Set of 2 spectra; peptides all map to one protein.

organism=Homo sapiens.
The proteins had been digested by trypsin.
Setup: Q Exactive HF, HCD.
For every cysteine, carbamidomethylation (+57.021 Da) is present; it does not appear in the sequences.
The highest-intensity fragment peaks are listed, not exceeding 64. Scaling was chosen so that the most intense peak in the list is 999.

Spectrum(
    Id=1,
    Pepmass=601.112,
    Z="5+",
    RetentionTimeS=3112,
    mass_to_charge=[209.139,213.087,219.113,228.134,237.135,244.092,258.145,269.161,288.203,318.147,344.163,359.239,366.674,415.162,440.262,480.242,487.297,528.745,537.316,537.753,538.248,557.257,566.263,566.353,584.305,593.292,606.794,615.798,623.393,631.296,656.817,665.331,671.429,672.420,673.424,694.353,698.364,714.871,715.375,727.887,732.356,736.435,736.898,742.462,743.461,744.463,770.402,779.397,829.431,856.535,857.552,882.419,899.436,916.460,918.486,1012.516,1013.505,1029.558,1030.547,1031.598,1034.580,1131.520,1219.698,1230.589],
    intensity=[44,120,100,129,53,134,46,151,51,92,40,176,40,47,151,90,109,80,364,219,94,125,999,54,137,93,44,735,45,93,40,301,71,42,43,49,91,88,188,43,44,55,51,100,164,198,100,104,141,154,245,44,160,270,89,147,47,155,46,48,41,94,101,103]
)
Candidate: HVDAHATLNDGVVVQVM(ox)GLLSNNNQALR - very strong, 99%
Labelled peaks: 288.203 y2, 359.239 y3, 487.297 y4, 829.431 y7, 916.460 y8, 1029.558 y9, 237.135 b2, 631.296 b6, 366.674 b7²⁺, 480.242 b9²⁺, 537.753 b10²⁺, 1131.520 b11, 566.263 b11²⁺, 1230.589 b12, 615.798 b12²⁺, 665.331 b13²⁺, 714.871 b14²⁺, 698.364 y6-NH3, 899.436 y8-NH3, 1012.516 y9-NH3, 528.745 b10-H2O²⁺, 557.257 b11-H2O²⁺, 606.794 b12-H2O²⁺, 656.817 b13-NH3²⁺, 209.139 a2, 228.134 internal LN, 318.147 internal M(ox)GL

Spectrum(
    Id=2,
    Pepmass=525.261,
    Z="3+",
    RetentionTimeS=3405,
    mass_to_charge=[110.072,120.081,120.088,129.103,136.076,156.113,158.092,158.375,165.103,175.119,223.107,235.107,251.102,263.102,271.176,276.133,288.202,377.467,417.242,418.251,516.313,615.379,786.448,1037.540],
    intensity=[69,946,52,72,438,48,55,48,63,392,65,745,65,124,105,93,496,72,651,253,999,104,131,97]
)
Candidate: DFFQSYGNVVELR - very strong, 99%
Labelled peaks: 175.119 y1, 288.202 y2, 417.242 y3, 516.313 y4, 615.379 y5, 786.448 y7, 263.102 b2, 158.092 y1-NH3, 271.176 y2-NH3, 235.107 a2, 223.107 internal SY-CO, 251.102 internal SY, 276.133 internal FQ, 120.081 imm. F, 136.076 imm. Y

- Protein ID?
  Ras GTPase-activating protein-binding protein 1 (G3BP1, Q13283).

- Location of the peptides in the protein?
  HVDAHATLNDGVVVQVMGLLSNNNQALR (79-106), DFFQSYGNVVELR (358-370).

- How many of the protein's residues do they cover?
  Of 466 residues, they cover 41 (9%).